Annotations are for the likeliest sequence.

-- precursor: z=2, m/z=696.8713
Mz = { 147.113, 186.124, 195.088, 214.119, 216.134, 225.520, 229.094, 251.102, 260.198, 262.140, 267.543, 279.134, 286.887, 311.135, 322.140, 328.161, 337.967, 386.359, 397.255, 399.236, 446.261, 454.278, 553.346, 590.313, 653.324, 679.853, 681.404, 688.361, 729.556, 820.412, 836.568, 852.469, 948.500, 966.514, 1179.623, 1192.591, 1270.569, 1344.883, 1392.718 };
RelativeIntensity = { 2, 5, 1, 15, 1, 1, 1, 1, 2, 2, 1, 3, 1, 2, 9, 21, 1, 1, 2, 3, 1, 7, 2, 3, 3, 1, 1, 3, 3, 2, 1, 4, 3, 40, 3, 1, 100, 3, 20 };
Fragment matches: y1 147.113, a2 186.124, int GH 195.088, b2 214.119, int NN 229.094, y2 260.198, b3-NH3 311.135, b3 328.161, y3 397.255, y4 454.278, y5 553.346, y11²⁺ 590.313, y6 681.404, prec-NH3²⁺ 688.361, y8 852.469, y9 966.514, y11 1179.623
Best match: VNNVNGNQVGHIK (confidence 99%)
Modified residues: none | Theoretical neutral mass: 1391.7270 Da | Matched intensity: 41% | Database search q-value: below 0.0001 | Observed mass: 1391.728 Da | Order not shown by the fragments: V1-N2, G6-N7

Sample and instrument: Taxonomy: Mus musculus. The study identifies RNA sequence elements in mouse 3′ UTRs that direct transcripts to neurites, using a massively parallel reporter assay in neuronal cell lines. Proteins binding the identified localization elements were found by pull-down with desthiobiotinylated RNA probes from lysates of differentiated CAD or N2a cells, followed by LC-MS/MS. Conditions of this sample: material: RNA pull-down eluate from differentiated neuronal cell lysate; extract: desthiobiotinylated RNA affinity purification. Protease: trypsin. Note that the instrument was Q Exactive HF. Charge deconvolution was applied to those fragments whose charge was readable.